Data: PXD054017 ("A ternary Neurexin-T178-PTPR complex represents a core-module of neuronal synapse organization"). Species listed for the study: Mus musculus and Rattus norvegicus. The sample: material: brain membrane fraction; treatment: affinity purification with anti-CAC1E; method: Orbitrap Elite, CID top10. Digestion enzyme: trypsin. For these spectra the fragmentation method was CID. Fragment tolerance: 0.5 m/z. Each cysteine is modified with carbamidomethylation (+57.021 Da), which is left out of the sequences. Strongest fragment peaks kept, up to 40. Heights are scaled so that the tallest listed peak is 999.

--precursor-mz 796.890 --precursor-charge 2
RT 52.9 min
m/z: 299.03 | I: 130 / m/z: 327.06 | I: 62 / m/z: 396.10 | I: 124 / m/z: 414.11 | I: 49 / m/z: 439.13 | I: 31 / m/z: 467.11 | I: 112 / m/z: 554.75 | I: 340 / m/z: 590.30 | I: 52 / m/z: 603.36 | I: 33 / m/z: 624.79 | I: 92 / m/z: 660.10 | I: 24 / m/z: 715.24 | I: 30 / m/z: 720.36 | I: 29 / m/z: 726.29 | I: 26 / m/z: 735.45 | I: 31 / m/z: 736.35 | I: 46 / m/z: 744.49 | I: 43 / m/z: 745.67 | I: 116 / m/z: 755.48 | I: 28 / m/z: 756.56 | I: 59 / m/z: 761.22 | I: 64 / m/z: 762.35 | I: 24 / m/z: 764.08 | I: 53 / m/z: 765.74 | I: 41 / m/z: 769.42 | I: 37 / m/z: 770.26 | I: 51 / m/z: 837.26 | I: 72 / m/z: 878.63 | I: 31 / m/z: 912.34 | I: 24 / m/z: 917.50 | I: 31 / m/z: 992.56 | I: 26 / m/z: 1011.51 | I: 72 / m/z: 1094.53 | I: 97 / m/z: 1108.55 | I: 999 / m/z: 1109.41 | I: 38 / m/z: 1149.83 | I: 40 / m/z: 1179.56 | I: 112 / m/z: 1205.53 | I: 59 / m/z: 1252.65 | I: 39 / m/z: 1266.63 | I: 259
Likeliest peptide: YYTAPCTYELALK (almost certain)
PTMs: only the fixed ones
Formula: C74H109N15O22S
Share of listed intensity explained: 19%
From protein: Voltage-dependent R-type calcium channel subunit alpha-1E (Cacna1e, Q61290)
Protein positions: 1502-1514
Annotated peaks:
| m/z | ion |
|---|---|
| 1266.63 | y11 |
| 299.03 | a2 |
| 1094.53 | y9 |
| 624.79 | y11-H2O^2 |
| 327.06 | b2 |
| 736.35 | y6 |